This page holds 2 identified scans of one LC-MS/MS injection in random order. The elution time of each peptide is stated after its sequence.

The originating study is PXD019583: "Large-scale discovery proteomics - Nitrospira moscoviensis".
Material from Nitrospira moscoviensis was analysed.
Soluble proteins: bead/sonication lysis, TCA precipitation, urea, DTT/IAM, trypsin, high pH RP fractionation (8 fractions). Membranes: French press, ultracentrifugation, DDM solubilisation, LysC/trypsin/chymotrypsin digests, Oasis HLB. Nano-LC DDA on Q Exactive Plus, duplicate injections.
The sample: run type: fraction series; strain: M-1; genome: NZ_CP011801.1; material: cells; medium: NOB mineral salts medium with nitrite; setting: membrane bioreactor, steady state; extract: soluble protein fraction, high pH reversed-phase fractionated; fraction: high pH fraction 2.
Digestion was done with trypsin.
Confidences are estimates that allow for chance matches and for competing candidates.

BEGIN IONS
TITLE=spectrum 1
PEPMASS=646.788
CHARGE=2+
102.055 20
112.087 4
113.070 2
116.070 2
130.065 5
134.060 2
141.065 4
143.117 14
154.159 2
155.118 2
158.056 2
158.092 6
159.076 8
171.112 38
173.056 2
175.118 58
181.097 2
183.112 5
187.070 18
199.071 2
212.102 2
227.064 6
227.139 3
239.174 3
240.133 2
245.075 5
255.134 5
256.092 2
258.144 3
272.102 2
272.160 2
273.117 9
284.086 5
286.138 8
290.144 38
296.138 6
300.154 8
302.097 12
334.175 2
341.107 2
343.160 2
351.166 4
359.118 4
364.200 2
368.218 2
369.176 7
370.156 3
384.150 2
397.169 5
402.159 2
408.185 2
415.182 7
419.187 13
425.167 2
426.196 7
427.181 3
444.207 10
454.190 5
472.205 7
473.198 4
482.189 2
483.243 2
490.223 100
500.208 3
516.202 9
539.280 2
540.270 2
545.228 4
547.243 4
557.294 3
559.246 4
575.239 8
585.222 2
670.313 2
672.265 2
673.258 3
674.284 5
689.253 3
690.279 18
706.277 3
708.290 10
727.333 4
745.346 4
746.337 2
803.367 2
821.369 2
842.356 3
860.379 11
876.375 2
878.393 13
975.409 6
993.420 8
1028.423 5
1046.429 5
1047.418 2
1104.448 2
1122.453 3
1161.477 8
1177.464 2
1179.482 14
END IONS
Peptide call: IGEDGLW(+31.99)AEDR
P(correct): 90%
Fragment annotation:
| m/z | ion |
|---|---|
| 175.118 | y1 +R |
| 290.144 | y2 +D |
| 419.187 | y3 +E |
| 490.223 | y4 +A |
| 708.290 | y5 +W(+31.99) |
| 821.369 | y6 +L |
| 878.393 | y7 +G |
| 993.420 | y8 +D |
| 1122.453 | y9 +E |
| 1179.482 | y10 +G |
| 171.112 | b2 +IG |
| 300.154 | b3 +E |
| 415.182 | b4 +D |
| 472.205 | b5 +G |
| 158.092 | y1-NH3 |
| 273.117 | y2-NH3 |
| 402.159 | y3-NH3 |
| 473.198 | y4-NH3 |
| 690.279 | y5-H2O |
| 860.379 | y7-H2O |
| 975.409 | y8-H2O |
| 1104.448 | y9-H2O |
| 1161.477 | y10-H2O |
| 397.169 | b4-H2O |
| 454.190 | b5-H2O |
| 143.117 | a2 |
| 272.160 | a3 |
| 444.207 | a5 |
| 159.076 | GE-CO internal |
| 173.056 | DG internal |
| 187.070 | GE internal |
| 227.064 | ED-H2O internal |
| 245.075 | ED internal |
| 284.086 | GED-H2O internal |
| 286.138 | DGL internal |
| 302.097 | GED internal |
| 359.118 | GEDG internal |
| 102.055 | Imm-E |
| 112.087 | Imm-R-NH3 |
RT (min): 53.8

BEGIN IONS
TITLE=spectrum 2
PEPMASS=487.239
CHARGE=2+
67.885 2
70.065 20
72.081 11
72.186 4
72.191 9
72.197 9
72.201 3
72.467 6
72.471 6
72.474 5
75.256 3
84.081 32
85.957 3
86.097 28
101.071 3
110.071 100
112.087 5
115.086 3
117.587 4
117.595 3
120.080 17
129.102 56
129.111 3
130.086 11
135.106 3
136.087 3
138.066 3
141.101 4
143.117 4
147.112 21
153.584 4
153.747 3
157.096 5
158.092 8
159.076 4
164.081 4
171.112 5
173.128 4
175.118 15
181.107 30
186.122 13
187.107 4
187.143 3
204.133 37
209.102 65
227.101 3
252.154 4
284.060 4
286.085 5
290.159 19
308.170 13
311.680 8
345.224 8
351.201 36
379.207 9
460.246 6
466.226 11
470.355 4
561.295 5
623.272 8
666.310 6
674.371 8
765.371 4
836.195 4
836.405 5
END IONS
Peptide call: HAVAEN(+0.98)FGK
P(correct): 99%
Fragment annotation:
| m/z | ion |
|---|---|
| 147.112 | y1 +K |
| 204.133 | y2 +G |
| 351.201 | y3 +F |
| 466.226 | y4 +N(+0.98) |
| 666.310 | y6 +AE |
| 765.371 | y7 +V |
| 836.405 | y8 +A |
| 209.102 | b2 +HA |
| 308.170 | b3 +V |
| 379.207 | b4 +A |
| 623.272 | b6 +EN(+0.98) |
| 129.102 | y1-H2O |
| 130.086 | y1-NH3 |
| 186.122 | y2-H2O |
| 187.107 | y2-NH3 |
| 290.159 | b3-H2O |
| 181.107 | a2 |
| 143.117 | AV-CO internal |
| 171.112 | AV internal |
| 72.081 | Imm-V |
| 84.081 | Imm-K-NH3 |
| 110.071 | Imm-H |
| 120.080 | Imm-F |
RT (min): 12.6